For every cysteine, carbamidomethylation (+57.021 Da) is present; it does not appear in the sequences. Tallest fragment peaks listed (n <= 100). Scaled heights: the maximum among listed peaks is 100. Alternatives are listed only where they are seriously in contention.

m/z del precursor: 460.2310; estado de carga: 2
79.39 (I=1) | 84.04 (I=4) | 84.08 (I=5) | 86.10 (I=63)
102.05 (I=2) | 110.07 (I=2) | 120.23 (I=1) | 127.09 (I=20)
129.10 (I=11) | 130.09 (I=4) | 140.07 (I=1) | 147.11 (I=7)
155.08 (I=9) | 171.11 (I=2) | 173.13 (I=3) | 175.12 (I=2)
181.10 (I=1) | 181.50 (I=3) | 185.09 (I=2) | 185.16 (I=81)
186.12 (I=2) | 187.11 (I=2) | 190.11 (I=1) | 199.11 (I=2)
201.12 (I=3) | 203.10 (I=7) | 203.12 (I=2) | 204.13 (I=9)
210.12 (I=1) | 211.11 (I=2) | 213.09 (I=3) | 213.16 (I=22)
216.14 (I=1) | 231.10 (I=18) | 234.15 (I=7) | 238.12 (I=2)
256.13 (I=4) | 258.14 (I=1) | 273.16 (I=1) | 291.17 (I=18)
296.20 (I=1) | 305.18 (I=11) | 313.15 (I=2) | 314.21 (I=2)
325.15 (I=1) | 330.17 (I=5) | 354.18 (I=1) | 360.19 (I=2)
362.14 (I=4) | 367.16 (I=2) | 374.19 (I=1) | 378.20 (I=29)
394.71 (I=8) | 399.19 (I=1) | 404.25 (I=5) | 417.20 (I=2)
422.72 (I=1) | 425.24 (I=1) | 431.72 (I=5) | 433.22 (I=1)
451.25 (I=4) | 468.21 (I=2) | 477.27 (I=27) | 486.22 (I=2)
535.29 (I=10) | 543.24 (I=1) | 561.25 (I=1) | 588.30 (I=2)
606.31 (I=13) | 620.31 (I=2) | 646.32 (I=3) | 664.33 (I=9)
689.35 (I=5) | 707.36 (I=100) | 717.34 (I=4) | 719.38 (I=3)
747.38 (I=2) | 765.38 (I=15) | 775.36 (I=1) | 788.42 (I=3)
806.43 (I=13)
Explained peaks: 147.11 (y1); 234.15 (y2); 305.18 (y3); 404.25 (y4); 535.29 (y5); 664.33 (y6); 765.38 (y7); 431.72 (y8++); 155.08 (b2); 256.13 (b3); 129.10 (y1-H2O); 130.09 (y1-NH3); 216.14 (y2-H2O); 646.32 (y6-H2O); 747.38 (y7-H2O); 374.19 (y7-H2O++); 422.72 (y8-H2O++); 238.12 (b3-H2O); 367.16 (b4-H2O); 127.09 (a2); 84.04 (Imm-E-H2O); 84.08 (Imm-K-NH3); 102.05 (Imm-E)
Interpretation: GPTEMVASK 0.99
Modified residues: none; Elemental formula: C38H66N10O14S; Calculated monoisotopic mass: 918.4481 Da; Precursor mass error: -0.7 ppm; Backbone bonds with an ion: 8 of 8; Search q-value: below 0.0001; Organism: Toxoplasma gondii
Probable co-eluting peptide: LVTEVSSGK (2+), giving 204.13 (y2); 213.16 (b2); 291.17 (y3); 314.21 (b3); 378.20 (y4); 477.27 (y5); 606.31 (y6); 707.36 (y7); 806.43 (y8)

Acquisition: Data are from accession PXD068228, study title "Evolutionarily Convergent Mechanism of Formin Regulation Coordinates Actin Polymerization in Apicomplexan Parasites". Species sampled: Toxoplasma gondii ME49. Sample details: strain: ME49; extract: in-gel tryptic digest. enzyme=trypsin. Analysis was carried out on Orbitrap Eclipse.